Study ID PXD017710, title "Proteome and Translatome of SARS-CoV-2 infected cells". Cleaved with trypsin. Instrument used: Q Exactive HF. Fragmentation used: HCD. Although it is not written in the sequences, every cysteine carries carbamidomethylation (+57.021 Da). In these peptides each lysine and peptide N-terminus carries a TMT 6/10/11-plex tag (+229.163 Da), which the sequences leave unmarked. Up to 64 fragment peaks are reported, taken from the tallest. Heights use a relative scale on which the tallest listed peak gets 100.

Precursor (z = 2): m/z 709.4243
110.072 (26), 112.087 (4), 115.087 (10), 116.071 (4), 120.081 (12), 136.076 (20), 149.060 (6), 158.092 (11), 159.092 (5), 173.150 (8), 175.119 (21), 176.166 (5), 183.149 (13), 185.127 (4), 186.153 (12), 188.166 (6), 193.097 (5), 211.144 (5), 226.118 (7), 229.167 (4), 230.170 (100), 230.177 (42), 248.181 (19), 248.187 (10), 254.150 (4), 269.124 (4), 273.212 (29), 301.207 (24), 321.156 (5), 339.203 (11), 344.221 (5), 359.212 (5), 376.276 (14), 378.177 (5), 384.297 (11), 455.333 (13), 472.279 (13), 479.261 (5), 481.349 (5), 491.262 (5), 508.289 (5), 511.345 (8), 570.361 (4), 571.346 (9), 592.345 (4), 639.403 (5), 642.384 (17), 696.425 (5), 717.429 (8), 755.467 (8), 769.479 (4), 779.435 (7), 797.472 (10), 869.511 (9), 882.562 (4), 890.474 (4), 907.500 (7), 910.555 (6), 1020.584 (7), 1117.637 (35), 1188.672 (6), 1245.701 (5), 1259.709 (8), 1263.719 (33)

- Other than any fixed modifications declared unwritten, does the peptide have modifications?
  None.

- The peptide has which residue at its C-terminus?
  Arginine, symbol R.

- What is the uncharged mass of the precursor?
  By the relation M = (m/z − 1.00728) × 2, M is 1416.834 Da.

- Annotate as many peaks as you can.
  175.12 -> y1, 508.29 -> y4, 779.44 -> y7, 907.50 -> y8, 1020.58 -> y9, 1117.64 -> y10, 301.21 -> b1, 511.35 -> b3, 639.40 -> b4, 696.43 -> b5, 797.47 -> b6, 910.56 -> b7, 158.09 -> y1-NH3, 321.16 -> y2-NH3, 378.18 -> y3-NH3, 491.26 -> y4-NH3, 890.47 -> y8-NH3, 273.21 -> a1, 769.48 -> a6, 882.56 -> a7, 339.20 -> int. PLQ, 112.09 -> imm. R-NH3, 136.08 -> imm. Y, 230.17 -> tag ion

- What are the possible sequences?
  APLQGTLLGYR - 99%

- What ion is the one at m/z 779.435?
  The ion at m/z 779.435 is y7, corresponding to the last 7 residues (GTLLGYR), charge 1+.